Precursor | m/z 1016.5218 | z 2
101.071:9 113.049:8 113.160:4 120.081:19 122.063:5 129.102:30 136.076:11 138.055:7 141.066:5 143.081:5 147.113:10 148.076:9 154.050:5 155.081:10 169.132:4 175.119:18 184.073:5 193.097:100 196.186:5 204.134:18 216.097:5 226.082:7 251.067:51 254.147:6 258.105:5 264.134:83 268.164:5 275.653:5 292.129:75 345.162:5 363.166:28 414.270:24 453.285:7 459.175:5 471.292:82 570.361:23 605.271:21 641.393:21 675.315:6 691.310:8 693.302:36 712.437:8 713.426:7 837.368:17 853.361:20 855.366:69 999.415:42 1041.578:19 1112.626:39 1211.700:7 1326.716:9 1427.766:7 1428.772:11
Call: (+57.02)-YAANQTDVATDLAAVGPLGK - likely, 70%
Precursor neutral mass: 2031.029 Da
Peak labels:
* 101.071 = immonium Q
* 129.102 = y1-H2O+
* 136.076 = immonium Y
* 143.081 = AA internal
* 147.113 = y1+
* 155.081 = GP internal
* 193.097 = a1+
* 204.134 = y2+
* 254.147 = VGP internal
* 264.134 = a2+
* 268.164 = GPL internal
* 292.129 = b2+
* 363.166 = b3+
* 414.270 = y4+
* 471.292 = y5+
* 570.361 = y6+
* 605.271 = b5+
* 641.393 = y7+
* 712.437 = y8+
* 1112.626 = y12+
* 1211.700 = y13+
* 1326.716 = y14+
* 1427.766 = y15+
* 1428.772 = y15+ M+1

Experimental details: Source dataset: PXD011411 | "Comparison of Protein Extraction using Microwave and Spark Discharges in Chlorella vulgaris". In terms of species, the sample is from Chlorella vulgaris. Conditions of this sample: material: whole cells; treatment: spark discharge; extract: pellet; time: directly processed. Proteins were proteolysed with trypsin. Run on Q Exactive, fragmented with HCD.